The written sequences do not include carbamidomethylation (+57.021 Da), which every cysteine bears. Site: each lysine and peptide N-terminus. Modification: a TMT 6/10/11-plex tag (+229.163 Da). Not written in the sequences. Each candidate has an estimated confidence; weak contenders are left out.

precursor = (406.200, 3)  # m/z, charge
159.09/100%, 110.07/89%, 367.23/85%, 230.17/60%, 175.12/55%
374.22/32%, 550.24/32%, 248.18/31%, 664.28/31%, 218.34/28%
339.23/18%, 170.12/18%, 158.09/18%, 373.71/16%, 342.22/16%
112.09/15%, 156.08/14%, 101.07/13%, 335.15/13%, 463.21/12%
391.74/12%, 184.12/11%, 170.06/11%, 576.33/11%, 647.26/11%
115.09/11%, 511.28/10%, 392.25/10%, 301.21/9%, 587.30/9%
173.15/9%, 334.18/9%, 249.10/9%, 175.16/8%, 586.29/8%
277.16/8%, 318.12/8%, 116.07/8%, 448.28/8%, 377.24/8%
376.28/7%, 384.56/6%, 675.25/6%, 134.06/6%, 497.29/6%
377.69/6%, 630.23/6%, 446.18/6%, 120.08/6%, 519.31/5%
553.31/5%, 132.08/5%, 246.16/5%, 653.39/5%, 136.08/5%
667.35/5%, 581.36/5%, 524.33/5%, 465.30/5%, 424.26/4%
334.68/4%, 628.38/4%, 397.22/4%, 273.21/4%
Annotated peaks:
175.12: y1 +R
335.15: y2 +C
463.21: y3 +Q
550.24: y4 +S
664.28: y5 +N
367.23: b1 +H
184.12: b1^2
553.31: b2 +W
277.16: b2^2
667.35: b3 +N
334.18: b3^2
377.69: b4^2 +S
158.09: y1-NH3
318.12: y2-NH3
446.18: y3-NH3
647.26: y5-NH3
339.23: a1
101.07: Imm-Q
110.07: Imm-H
112.09: Imm-R-NH3
159.09: Imm-W
230.17: intact tag
Shortlist: {"HWNSQCR": "secure, 99%"}
PTMs: only the fixed ones | Formula: C48[13C]4H78N17[15N]O14S | Calculated monoisotopic mass: 1215.5770 Da | Matched intensity: 60% | Measured neutral mass: 1215.578 Da | Residues the ladder does not order: none

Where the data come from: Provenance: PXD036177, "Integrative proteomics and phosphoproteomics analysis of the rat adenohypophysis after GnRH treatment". The sample analysed here came from Rattus norvegicus. Recorded for this sample: material: adenohypophysis; multiplexed conditions: negative control and GnRH (gonadorelin) treated. The peptides result from digestion with trypsin. Setup: Q Exactive HF, HCD.